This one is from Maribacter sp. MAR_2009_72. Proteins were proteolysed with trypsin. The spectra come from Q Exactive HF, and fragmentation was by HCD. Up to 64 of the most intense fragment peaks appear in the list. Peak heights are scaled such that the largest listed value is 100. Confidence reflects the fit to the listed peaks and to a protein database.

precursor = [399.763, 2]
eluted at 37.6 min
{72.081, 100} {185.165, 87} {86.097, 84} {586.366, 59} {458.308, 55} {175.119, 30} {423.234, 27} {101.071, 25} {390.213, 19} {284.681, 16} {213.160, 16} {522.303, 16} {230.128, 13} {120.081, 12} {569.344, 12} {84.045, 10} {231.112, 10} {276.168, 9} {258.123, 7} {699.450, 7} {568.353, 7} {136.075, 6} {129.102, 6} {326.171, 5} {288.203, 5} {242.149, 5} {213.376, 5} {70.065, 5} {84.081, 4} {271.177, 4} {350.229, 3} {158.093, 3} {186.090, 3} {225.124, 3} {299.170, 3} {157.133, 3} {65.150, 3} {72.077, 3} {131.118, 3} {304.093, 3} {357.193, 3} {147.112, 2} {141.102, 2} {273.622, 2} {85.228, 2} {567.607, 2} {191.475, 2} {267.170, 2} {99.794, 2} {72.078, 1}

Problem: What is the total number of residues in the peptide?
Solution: Number of residues: 7.

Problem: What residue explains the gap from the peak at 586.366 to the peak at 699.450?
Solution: The step is 113.084; leucine or isoleucine (L/I) has residue mass 113.084 and matches it.

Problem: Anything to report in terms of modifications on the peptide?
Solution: Negative.

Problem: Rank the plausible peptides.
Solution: VLQGLIR
How sure: firm, 98%
Competing matches: -

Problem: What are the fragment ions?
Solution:
72.081,Imm-V
185.165,a2
86.097,Imm-L/I
586.366,y5
458.308,y4
175.119,y1
101.071,Imm-Q
213.160,b2
569.344,y5-NH3
84.045,Imm-Q-NH3
699.450,y6
288.203,y2
242.149,internal LQ
271.177,y2-NH3
350.229,y6 2+
158.093,y1-NH3
299.170,internal LQG

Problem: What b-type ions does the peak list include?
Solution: b2.

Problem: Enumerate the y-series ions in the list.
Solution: y1, y2, y4, y5 and y6.